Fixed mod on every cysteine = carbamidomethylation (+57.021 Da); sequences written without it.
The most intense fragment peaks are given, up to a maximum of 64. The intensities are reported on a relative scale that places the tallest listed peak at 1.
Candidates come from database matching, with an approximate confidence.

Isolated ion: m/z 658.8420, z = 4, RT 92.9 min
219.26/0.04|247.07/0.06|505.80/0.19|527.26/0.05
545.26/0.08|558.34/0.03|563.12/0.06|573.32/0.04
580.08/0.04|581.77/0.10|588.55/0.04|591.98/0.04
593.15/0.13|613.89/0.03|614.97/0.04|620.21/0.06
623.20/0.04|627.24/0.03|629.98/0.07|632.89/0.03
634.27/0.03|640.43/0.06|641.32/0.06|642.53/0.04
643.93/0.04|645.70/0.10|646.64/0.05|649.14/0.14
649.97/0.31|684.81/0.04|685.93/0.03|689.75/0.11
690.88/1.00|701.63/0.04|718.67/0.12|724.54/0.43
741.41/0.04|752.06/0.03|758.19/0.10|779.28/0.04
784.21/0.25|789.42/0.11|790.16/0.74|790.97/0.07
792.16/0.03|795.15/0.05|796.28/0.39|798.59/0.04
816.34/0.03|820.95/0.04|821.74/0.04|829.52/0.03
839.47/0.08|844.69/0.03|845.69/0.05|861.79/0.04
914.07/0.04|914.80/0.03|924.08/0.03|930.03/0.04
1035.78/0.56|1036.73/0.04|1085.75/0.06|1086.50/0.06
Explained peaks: 247.07 -> b2, 505.80 -> y13+++, 545.26 -> b5-H2O, 581.77 -> y15+++, 632.89 -> y11++, 690.88 -> y18+++, 724.54 -> y19+++, 758.19 -> y13++ or y20+++, 796.28 -> y21+++, 839.47 -> y22-H2O+++ or y22-NH3+++, 1035.78 -> y18++
Candidates:
#1 VFNTTPDDLDLHVIYDVSHNIAK(+6) (99%)
Mods: a heavy SILAC label on K23; Chemical formula: C112[13C]6H180N30O38; Precursor error: +4.3 ppm; Intensity explained: 44%; Cleavages seen: 6 of 22; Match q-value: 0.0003; Protein: RNA-splicing ligase RtcB homolog (Rtcb, Q99LF4)

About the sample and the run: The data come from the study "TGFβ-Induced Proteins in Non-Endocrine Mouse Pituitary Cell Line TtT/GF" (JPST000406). In terms of species, the sample is from Mus musculus. Enzyme used for proteolysis: trypsin. Instrument of acquisition: LTQ Orbitrap. Fragment tolerance: 0.5 m/z.